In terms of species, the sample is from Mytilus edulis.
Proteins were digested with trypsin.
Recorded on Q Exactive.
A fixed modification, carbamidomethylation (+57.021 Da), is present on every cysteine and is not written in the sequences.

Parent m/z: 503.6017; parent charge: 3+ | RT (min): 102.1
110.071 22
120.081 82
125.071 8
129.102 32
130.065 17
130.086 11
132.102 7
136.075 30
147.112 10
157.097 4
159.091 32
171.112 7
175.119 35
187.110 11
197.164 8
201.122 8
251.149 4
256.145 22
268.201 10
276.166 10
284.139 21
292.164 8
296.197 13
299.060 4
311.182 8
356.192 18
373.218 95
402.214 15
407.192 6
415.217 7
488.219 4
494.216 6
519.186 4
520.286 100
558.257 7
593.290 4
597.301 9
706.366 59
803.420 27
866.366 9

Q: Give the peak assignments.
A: y1 +K = 147.11; y3 +ME = 407.19; b5 = 593.29; b6 +L = 706.37; b7 +P = 803.42; b7++ = 402.21; y1-H2O = 129.10; y1-NH3 = 130.09; y2-NH3++ = 130.07; a2 = 187.11; Imm-Y = 136.08; Imm-W = 159.09

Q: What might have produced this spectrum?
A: DVKSYLPWLMEK
Confidence: very high, 98%